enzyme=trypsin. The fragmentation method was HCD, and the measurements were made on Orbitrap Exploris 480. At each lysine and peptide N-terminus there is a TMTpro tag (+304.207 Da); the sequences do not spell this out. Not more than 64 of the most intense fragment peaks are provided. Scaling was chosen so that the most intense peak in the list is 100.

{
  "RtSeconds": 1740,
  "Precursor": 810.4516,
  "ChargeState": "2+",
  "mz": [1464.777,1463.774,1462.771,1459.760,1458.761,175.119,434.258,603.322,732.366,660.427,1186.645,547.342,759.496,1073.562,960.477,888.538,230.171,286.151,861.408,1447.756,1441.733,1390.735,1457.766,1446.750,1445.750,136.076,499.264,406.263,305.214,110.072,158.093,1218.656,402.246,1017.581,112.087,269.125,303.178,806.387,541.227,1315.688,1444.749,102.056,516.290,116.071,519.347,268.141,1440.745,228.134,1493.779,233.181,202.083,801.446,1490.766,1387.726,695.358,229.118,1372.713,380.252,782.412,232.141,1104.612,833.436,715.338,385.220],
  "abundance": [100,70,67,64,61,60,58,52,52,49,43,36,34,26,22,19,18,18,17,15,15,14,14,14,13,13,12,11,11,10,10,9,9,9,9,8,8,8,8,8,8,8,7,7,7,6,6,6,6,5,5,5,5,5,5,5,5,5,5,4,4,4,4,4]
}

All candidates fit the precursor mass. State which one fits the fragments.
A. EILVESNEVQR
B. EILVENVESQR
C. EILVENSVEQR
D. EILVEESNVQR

Answer: D (EILVEESNVQR). Ion types: b and y; matched: 14 for A, 12 for B, 12 for C and 18 for D.

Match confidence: 0.99
Matched peaks: 102.056 (Imm-E), 112.087 (Imm-R-NH3), 158.093 (y1-NH3), 175.119 (y1), 202.083 (internal SN), 228.134 (internal VQ), 229.118 (internal VE), 286.151 (y2-NH3), 303.178 (y2), 305.214 (intact tag), 385.220 (y3-NH3), 402.246 (y3), 406.263 (a1), 434.258 (b1), 499.264 (y4-NH3), 516.290 (y4), 519.347 (a2), 547.342 (b2), 603.322 (y5), 660.427 (b3), 715.338 (y6-NH3), 732.366 (y6), 759.496 (b4), 801.446 (precursor-H2O++), 861.408 (y7), 888.538 (b5), 960.477 (y8), 1017.581 (b6), 1073.562 (y9), 1104.612 (b7), 1186.645 (y10), 1218.656 (b8)